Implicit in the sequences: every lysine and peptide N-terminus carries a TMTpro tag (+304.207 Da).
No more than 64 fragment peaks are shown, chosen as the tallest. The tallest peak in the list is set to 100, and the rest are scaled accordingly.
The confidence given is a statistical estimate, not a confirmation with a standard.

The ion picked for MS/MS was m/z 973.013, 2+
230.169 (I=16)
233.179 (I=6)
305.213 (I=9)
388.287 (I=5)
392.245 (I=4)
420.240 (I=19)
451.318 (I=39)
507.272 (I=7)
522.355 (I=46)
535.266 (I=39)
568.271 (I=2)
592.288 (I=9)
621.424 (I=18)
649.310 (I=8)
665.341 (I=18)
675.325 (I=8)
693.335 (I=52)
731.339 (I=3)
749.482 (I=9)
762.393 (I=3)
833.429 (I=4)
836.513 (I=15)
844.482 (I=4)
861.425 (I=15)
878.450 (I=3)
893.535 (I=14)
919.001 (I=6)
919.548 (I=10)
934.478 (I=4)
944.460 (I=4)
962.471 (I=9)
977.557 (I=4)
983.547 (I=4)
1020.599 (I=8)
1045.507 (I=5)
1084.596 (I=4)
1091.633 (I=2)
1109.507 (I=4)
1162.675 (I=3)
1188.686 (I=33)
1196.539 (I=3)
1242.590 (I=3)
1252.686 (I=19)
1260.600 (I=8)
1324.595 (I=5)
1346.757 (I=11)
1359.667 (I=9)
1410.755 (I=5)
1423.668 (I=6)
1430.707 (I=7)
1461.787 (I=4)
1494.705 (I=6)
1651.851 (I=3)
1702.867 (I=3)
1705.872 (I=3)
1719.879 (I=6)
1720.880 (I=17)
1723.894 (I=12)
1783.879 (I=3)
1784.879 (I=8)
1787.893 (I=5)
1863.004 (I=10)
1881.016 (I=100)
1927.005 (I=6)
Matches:
#1 DDGTPATM(+15.99)SQVAK | 0.99
Elemental formula: C69[13C]14H139N17[15N]4O29S
Bonds covered: 11 of 12
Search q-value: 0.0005
Source protein: Cytochrome c1, heme protein, mitochondrial (Cyc1, Q9D0M3)
Taxon: Mus musculus
Neutral mass: 1944.011 Da
Labelled peaks:
tag ion: 305.213
a1: 392.245
b1: 420.240
y1: 451.318
a2: 507.272
y2: 522.355
b2: 535.266
b3: 592.288
y3: 621.424
a4: 665.341
b4-H2O: 675.325
b4: 693.335
y4: 749.482
a6: 833.429
y5: 836.513
b6: 861.425
y6-CH4SO: 919.548
a7: 934.478
b7-H2O: 944.460
b7: 962.471
y6: 983.547
y7-CH4SO: 1020.599
b8-CH4SO: 1045.507
y7: 1084.596
y8-CH4SO: 1091.633
b8: 1109.507
y9-CH4SO: 1188.686
b9: 1196.539
y9: 1252.686
b10-CH4SO: 1260.600
b10: 1324.595
y11-CH4SO: 1346.757
b11-CH4SO: 1359.667
y11: 1410.755
b11: 1423.668
b12-CH4SO: 1430.707
y12-CH4SO: 1461.787
b12: 1494.705

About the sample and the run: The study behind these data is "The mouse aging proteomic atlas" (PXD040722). The material is from Mus musculus. Sample conditions: strain: C57BL/6J; genotype: wild type; mixed in run: ages 6, 15, 24 and 30 months. Peptides were produced with trypsin as the protease. Which instrument? Orbitrap Fusion Lumos.